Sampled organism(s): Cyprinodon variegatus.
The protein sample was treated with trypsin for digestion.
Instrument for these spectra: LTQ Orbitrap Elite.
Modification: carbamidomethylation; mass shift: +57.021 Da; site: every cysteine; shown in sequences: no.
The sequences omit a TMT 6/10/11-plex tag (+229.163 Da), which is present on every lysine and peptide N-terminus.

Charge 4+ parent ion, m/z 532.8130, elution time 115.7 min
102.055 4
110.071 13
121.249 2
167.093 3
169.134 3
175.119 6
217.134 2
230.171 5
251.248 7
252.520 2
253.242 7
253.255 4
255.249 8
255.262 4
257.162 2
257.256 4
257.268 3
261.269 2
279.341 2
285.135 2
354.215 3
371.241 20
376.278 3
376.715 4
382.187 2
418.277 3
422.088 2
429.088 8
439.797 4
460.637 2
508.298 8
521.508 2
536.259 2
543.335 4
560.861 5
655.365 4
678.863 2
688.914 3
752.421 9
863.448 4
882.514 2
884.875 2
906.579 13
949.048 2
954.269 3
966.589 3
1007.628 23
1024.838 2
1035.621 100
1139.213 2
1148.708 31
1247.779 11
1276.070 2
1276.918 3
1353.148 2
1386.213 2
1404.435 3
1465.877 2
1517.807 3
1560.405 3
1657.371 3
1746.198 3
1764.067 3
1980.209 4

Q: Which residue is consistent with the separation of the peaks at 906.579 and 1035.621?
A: With a residue mass of 129.043, glutamate (E) matches the gap of 129.042.

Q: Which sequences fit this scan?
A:
* KTFAEIVEPFHPVR - 99%

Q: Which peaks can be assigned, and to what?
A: 175.119 y1 | 371.241 y3 | 508.298 y4 | 655.365 y5 | 752.421 y6 | 376.715 y6^2+ | 418.277 b3^2+ | 906.579 b4 | 1035.621 b5 | 1148.708 b6 | 1247.779 b7 | 688.914 b8^2+ | 257.162 y2-NH3 | 354.215 y3-NH3 | 863.448 y7-H2O | 1007.628 a5 | 285.135 internal FH | 382.187 internal PFH | 102.055 immonium E | 110.071 immonium H | 230.171 cleaved tag